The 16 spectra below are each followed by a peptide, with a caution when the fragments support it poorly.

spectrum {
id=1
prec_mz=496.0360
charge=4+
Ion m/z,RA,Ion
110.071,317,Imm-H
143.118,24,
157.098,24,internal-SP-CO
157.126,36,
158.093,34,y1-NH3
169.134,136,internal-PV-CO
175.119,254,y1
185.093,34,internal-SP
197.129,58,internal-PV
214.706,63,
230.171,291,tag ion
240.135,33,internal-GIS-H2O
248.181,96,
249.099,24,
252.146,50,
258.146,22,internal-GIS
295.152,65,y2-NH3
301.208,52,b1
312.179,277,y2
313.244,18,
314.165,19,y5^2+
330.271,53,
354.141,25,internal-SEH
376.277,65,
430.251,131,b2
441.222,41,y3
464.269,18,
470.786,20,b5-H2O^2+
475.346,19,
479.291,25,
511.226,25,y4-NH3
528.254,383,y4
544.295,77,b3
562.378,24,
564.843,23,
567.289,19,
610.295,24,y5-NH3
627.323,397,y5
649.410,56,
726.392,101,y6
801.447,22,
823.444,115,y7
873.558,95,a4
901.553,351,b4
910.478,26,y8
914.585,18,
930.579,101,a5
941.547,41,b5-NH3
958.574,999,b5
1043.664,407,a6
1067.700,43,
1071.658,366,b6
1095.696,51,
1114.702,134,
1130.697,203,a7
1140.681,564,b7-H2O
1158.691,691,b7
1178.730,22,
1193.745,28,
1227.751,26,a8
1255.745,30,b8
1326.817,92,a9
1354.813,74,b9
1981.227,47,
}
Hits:
* [TMT6plex]-AENK[TMT6plex]GISPVVSEHR: high, 99%
Monoisotopic mass: 1980.1158 Da | Matched intensity: 88% | Protein: Ataxin-2 (ATXN2, Q99700) | Organism: Homo sapiens | Neutral mass: 1980.115 Da | Residues the ladder does not order: none

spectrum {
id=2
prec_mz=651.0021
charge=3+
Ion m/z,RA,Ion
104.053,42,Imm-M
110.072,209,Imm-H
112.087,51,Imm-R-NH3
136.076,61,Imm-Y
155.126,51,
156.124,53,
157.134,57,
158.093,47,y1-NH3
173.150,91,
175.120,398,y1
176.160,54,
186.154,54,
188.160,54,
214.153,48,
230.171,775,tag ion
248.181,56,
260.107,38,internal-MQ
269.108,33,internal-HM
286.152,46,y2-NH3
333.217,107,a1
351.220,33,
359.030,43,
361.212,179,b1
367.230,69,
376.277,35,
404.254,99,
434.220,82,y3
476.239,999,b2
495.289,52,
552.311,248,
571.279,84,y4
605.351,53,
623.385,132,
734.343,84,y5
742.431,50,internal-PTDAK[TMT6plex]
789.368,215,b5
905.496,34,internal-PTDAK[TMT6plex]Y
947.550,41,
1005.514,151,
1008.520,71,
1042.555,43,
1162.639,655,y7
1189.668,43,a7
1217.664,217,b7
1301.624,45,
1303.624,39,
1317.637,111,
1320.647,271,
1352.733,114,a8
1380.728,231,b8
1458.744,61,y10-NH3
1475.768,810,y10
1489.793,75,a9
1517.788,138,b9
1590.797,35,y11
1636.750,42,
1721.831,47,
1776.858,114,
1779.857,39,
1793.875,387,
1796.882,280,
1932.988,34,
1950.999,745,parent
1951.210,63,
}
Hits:
* [TMT6plex]-MDPTDAK[TMT6plex]YHMQR: high, 99%
Monoisotopic mass: 1949.9857 Da | Matched intensity: 69% | Protein: Hsp90 co-chaperone Cdc37 (CDC37, Q16543) | Organism: Homo sapiens | Neutral mass: 1949.984 Da | Residues the ladder does not order: P3-D5, A6-K7, M10-Q11

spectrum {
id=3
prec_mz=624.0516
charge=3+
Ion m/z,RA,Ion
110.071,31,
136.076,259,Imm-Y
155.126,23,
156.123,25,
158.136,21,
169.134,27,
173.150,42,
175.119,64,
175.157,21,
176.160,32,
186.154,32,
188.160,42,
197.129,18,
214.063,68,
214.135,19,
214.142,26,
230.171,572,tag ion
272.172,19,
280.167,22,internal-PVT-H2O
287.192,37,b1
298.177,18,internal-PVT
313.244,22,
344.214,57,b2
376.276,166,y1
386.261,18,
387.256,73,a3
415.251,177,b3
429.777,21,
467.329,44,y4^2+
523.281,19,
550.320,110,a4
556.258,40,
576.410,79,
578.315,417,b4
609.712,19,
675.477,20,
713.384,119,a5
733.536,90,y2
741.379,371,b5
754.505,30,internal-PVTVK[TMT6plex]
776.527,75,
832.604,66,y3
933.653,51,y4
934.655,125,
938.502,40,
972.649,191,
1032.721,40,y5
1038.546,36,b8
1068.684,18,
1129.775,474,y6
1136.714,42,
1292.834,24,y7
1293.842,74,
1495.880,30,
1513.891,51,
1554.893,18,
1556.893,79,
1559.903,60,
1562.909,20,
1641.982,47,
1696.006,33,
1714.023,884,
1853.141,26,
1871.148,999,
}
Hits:
* [TMT6plex]-GGAYYPVTVK[TMT6plex]K[TMT6plex]: high, 99%
Monoisotopic mass: 1869.1333 Da | Matched intensity: 48% | Protein: Methylcrotonoyl-CoA carboxylase beta chain, mitochondrial (MCCC2, Q9HCC0) | Organism: Homo sapiens | Neutral mass: 1869.133 Da | Residues the ladder does not order: none

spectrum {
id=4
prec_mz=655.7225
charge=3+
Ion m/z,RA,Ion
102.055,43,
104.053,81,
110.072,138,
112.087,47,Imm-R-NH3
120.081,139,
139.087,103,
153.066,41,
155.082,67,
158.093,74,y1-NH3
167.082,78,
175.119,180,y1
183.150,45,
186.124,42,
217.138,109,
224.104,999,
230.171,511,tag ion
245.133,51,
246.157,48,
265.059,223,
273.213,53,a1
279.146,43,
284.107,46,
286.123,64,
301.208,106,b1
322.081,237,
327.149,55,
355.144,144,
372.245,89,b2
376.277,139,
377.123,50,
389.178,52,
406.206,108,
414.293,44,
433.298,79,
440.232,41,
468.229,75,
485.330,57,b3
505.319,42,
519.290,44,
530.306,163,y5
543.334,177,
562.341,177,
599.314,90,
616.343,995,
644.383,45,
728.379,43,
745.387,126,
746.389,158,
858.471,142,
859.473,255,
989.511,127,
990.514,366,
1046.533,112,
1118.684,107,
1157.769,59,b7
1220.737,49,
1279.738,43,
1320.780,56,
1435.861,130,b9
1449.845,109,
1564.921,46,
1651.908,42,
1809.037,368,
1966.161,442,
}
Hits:
* [TMT6plex]-AAITTLK[TMT6plex]YDQLGGR: fairly high, 90%
Monoisotopic mass: 1964.1461 Da | Matched intensity: 16% | Protein: WD repeat-containing protein 3 (WDR3, Q9UNX4) | Organism: Homo sapiens | Neutral mass: 1964.146 Da | Residues the ladder does not order: T4-K7, Y8-D9, Q10-G13

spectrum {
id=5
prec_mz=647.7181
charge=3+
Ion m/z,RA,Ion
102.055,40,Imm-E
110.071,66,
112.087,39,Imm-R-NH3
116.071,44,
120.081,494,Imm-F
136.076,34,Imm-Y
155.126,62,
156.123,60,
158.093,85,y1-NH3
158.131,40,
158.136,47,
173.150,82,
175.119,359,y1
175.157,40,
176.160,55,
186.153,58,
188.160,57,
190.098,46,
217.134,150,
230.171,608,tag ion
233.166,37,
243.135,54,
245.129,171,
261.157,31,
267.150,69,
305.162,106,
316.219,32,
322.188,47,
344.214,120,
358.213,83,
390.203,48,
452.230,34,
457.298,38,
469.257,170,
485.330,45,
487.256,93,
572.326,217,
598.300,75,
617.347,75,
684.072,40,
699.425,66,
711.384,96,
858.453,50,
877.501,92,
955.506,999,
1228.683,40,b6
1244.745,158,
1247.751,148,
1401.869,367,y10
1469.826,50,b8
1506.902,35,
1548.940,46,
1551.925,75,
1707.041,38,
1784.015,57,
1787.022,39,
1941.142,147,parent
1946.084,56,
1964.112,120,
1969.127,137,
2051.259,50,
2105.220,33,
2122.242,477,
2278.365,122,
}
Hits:
* [TMT6plex]-FYMK[TMT6plex]EAIQLIAR: low, 60%
Neutral mass: 1940.132 Da

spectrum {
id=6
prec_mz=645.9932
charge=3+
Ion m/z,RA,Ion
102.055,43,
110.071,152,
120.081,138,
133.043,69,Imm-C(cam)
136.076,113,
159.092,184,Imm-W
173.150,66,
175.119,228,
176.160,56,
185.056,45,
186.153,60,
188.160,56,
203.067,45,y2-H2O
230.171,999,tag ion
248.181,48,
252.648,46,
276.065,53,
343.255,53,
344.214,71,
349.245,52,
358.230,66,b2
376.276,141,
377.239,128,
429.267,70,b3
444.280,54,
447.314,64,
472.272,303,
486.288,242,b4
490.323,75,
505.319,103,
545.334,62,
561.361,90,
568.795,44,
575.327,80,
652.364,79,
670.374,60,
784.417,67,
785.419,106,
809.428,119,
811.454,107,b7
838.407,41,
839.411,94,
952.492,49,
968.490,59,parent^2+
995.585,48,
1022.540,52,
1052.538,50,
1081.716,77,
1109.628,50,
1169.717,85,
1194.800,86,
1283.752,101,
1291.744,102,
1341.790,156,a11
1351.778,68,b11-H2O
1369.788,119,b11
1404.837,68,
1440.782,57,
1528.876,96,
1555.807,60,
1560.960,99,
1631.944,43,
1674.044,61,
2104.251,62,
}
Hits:
* [TMT6plex]-GAAGPLDK[TMT6plex]GGSWC[Carbamidomethyl]DS: fairly high, 90%
Monoisotopic mass: 1934.9562 Da | Matched intensity: 34% | Protein: PRKCA-binding protein (PICK1, Q9NRD5) | Organism: Homo sapiens | Neutral mass: 1934.958 Da | Residues the ladder does not order: G1-A2, P5-D7, K8-S11, W12-S15

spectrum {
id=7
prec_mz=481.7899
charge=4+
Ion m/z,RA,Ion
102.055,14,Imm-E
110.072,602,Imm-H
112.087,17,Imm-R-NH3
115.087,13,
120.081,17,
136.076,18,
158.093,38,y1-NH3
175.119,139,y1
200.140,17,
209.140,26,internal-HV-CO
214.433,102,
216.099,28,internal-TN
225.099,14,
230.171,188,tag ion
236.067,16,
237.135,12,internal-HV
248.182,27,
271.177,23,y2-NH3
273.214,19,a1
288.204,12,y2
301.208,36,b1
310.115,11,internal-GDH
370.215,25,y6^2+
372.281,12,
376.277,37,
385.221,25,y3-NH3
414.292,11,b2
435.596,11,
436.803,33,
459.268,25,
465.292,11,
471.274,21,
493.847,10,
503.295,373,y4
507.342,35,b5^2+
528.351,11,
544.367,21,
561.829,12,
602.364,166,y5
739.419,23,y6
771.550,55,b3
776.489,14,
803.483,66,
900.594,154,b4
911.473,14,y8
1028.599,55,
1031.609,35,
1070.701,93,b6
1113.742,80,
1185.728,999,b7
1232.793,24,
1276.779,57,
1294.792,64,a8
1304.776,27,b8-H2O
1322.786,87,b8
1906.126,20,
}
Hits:
* [TMT6plex]-AIK[TMT6plex]ELGDHVTNLR: high, 99%
Monoisotopic mass: 1923.1307 Da | Matched intensity: 81% | Protein: Ferritin heavy chain (FTH1, P02794) | Organism: Homo sapiens | Neutral mass: 1923.130 Da | Residues the ladder does not order: T10-N11

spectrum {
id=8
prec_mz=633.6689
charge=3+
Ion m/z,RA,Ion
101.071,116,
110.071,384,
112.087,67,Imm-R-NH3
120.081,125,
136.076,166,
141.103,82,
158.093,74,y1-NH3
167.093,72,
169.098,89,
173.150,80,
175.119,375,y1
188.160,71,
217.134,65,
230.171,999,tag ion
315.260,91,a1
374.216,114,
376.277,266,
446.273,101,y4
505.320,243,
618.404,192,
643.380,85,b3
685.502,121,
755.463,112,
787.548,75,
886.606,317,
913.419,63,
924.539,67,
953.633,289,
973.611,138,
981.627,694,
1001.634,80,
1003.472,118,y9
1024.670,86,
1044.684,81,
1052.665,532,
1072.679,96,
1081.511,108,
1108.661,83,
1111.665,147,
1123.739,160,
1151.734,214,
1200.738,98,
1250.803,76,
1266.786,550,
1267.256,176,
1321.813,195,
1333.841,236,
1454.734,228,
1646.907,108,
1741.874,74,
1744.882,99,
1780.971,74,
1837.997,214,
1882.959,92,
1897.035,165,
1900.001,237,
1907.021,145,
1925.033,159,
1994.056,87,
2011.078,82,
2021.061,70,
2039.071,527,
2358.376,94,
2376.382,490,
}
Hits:
* [TMT6plex]-LWNPRPESEDLTGR: fairly high, 90%
Monoisotopic mass: 1897.9849 Da | Matched intensity: 16% | Protein: WD and tetratricopeptide repeats protein 1 (WDTC1, Q8N5D0) | Organism: Homo sapiens | Neutral mass: 1897.985 Da | Residues the ladder does not order: L1-N3, P4-R5, P6-D10, L11-G13

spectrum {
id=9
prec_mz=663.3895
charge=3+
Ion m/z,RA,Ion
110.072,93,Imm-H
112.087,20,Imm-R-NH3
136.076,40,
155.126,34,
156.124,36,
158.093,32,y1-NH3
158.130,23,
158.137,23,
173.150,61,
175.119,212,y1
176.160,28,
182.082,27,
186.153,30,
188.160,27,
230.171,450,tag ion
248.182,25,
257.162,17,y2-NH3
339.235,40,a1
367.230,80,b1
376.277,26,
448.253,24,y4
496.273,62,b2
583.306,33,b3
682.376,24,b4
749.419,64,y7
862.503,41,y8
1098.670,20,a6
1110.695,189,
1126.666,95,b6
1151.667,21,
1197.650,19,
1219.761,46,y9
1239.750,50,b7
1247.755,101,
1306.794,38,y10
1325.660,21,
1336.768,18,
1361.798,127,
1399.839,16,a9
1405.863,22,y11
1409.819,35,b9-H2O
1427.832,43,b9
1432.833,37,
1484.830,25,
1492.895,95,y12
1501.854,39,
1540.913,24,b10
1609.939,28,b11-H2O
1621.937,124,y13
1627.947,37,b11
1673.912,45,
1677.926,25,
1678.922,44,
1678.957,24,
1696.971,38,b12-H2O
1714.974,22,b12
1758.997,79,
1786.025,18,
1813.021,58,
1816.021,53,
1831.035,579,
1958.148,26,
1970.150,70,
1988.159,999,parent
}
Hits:
* [TMT6plex]-HESVSK[TMT6plex]ISTISSVR: high, 99%
Monoisotopic mass: 1987.1468 Da | Matched intensity: 59% | Protein: Desmoplakin (DSP, P15924) | Organism: Homo sapiens | Neutral mass: 1987.147 Da | Residues the ladder does not order: S8-T9

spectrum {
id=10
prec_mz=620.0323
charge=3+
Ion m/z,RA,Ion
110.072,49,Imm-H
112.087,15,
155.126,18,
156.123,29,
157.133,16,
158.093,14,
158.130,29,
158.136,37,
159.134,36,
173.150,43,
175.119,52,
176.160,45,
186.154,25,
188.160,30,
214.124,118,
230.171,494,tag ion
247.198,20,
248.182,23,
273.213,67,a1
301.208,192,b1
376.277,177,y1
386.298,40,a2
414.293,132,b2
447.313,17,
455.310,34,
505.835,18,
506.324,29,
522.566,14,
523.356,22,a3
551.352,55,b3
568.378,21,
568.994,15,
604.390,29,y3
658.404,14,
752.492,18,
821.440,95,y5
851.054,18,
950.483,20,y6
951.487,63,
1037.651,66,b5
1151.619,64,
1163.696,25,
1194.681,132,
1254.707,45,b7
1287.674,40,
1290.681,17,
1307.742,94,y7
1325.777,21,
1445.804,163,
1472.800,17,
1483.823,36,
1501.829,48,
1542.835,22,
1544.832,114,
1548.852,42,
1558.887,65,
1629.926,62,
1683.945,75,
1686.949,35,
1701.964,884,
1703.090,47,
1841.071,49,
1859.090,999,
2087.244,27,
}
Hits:
* [TMT6plex]-AIHK[TMT6plex]EGC[Carbamidomethyl]VEK[TMT6plex]: high, 99%
Monoisotopic mass: 1857.0751 Da | Matched intensity: 29% | Protein: CD63 antigen (CD63, P08962) | Organism: Homo sapiens | Neutral mass: 1857.075 Da | Residues the ladder does not order: G6-C7, V8-E9

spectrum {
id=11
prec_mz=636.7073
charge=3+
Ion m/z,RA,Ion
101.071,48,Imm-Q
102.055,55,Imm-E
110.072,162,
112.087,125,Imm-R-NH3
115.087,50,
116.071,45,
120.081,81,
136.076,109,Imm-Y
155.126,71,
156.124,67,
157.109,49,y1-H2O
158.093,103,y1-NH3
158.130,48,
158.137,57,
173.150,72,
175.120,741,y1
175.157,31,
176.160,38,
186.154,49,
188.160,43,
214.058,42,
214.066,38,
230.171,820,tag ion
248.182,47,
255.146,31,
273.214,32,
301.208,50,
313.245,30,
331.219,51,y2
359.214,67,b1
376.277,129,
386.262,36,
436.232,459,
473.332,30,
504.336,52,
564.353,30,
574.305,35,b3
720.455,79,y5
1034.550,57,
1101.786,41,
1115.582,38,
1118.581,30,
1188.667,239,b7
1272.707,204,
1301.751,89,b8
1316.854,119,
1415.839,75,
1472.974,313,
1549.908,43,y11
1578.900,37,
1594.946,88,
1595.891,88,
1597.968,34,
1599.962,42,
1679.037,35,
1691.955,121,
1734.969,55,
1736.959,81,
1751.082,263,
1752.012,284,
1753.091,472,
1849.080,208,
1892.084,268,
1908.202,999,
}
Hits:
* [TMT6plex]-ESQAAK[TMT6plex]DLLYRR: high, 99%
Monoisotopic mass: 1907.0994 Da | Matched intensity: 32% | Protein: Sorting nexin-6 (SNX6, Q9UNH7) | Organism: Homo sapiens | Neutral mass: 1907.100 Da | Residues the ladder does not order: S2-Q3, A4-D7, L9-Y10

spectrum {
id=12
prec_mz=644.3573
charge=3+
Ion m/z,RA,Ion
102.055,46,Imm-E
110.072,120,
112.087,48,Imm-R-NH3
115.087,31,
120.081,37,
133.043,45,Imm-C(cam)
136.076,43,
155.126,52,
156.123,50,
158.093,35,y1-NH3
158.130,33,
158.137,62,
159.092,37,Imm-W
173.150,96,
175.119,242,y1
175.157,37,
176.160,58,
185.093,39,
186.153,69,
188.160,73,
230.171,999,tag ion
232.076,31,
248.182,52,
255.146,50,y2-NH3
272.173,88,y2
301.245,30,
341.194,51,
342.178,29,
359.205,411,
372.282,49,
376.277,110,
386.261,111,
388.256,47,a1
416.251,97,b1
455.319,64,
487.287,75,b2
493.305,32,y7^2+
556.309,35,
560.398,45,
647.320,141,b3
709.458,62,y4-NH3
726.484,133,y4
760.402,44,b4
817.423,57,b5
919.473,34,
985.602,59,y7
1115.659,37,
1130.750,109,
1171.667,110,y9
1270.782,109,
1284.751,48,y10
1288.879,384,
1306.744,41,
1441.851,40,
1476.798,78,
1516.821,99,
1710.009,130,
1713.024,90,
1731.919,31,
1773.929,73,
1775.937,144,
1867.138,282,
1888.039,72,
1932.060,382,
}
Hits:
* [TMT6plex]-WAC[Carbamidomethyl]LGEGTTPK[TMT6plex]PR: high, 99%
Monoisotopic mass: 1930.0500 Da | Matched intensity: 39% | Protein: Mitogen-activated protein kinase-binding protein 1 (MAPKBP1, O60336) | Organism: Homo sapiens | Neutral mass: 1930.050 Da | Residues the ladder does not order: G7-T9, P10-K11

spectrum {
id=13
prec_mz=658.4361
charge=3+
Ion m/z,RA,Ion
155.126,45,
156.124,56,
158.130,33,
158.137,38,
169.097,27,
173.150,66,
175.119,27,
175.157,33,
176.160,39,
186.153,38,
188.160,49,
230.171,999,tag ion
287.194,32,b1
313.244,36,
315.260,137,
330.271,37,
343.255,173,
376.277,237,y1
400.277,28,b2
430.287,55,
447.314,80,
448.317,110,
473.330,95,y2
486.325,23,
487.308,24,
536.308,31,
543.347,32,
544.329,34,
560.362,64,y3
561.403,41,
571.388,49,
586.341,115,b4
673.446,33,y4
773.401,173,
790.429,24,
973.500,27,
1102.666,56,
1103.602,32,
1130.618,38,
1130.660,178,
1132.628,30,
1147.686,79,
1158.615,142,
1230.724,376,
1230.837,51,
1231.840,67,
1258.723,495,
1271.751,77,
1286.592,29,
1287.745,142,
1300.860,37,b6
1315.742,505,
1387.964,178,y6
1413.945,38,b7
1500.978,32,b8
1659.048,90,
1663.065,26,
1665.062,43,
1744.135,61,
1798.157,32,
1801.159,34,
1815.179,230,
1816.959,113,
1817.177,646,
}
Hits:
* [TMT6plex]-GLADK[TMT6plex]K[TMT6plex]ISPK[TMT6plex]: fairly high, 90%
Monoisotopic mass: 1972.2856 Da | Matched intensity: 27% | Protein: Trifunctional enzyme subunit alpha, mitochondrial (HADHA, P40939) | Organism: Homo sapiens | Neutral mass: 1972.286 Da | Residues the ladder does not order: A3-D4

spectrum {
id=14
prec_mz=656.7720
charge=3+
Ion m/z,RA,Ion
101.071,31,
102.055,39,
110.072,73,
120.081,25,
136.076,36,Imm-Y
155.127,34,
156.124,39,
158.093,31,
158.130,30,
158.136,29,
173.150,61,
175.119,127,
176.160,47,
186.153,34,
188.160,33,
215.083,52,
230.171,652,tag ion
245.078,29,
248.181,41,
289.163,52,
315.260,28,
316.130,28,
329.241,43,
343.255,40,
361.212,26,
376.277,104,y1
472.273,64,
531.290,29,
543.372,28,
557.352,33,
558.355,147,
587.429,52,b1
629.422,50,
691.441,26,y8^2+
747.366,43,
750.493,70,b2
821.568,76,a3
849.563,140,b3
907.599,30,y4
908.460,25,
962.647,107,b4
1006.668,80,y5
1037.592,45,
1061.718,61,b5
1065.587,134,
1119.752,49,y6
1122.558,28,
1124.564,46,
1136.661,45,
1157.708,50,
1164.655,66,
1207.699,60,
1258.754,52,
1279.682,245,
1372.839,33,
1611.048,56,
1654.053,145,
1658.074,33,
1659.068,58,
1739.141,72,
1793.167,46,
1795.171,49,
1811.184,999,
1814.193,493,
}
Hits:
* [TMT6plex]-K[TMT6plex]YVIVSSK[TMT6plex]K[TMT6plex]: fairly high, 90%
Monoisotopic mass: 1967.2955 Da | Matched intensity: 26% | Protein: Rho-associated protein kinase 2 (ROCK2, O75116) | Organism: Homo sapiens | Neutral mass: 1967.294 Da | Residues the ladder does not order: S6-K8

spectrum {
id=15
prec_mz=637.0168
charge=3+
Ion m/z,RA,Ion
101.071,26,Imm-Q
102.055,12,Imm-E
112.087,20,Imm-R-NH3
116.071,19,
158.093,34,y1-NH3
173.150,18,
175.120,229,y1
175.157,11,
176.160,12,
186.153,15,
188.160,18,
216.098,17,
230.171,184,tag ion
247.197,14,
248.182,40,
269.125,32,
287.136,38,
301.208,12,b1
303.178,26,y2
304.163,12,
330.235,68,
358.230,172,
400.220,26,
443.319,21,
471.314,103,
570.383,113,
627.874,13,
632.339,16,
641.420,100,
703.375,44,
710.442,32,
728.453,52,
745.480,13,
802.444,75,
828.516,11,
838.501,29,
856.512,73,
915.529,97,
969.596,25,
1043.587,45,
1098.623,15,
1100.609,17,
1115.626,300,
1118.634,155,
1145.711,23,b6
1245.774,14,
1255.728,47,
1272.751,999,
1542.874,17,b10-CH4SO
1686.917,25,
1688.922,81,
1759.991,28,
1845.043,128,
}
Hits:
* [TMT6plex]-ALSTWK[TMT6plex]QM[Oxidation]GEQR: fairly high, 90%
Monoisotopic mass: 1908.0293 Da | Matched intensity: 16% | Protein: Purine nucleoside phosphorylase (PNP, P00491) | Organism: Homo sapiens | Neutral mass: 1908.029 Da | Residues the ladder does not order: L2-K6, Q7-E10

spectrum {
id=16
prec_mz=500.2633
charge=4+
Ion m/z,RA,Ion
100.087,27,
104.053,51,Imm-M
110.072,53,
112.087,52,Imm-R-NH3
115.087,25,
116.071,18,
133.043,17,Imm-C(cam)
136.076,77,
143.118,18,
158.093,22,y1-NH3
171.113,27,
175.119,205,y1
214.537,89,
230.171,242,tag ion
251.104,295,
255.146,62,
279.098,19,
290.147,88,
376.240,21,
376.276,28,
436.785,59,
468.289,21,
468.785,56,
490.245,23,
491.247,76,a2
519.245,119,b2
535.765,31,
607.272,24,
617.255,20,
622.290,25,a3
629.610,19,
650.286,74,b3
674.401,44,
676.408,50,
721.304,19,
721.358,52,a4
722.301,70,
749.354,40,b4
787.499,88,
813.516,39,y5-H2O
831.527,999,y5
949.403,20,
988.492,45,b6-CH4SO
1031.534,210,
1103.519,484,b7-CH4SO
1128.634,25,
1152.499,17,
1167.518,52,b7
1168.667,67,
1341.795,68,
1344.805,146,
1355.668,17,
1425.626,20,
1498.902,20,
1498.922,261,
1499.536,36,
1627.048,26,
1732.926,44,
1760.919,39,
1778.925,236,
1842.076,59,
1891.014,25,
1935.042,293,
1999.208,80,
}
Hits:
* [TMT6plex]-EC[Carbamidomethyl]MVM[Oxidation]RDPTTK[TMT6plex]R: fairly high, 90%
Monoisotopic mass: 1997.0262 Da | Matched intensity: 46% | Protein: RNA-binding protein Musashi homolog 2 (MSI2, Q96DH6) | Organism: Homo sapiens | Neutral mass: 1997.024 Da | Residues the ladder does not order: E1-C2, M5-D7, P8-K11

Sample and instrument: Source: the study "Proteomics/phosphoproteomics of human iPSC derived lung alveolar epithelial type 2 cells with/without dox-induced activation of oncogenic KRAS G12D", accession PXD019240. The origin of the sample is Homo sapiens. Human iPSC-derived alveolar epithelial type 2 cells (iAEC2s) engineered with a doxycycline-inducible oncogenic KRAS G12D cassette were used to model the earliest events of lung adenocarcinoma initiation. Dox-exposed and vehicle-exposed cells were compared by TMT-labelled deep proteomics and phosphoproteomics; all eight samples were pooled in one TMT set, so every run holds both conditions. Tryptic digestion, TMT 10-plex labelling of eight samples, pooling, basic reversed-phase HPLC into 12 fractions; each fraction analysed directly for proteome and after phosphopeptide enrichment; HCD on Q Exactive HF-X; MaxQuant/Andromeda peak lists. Proteins were subjected to digestion with trypsin. Instrument used: Q Exactive HF-X. Charge deconvolution was applied to those fragments whose charge was readable.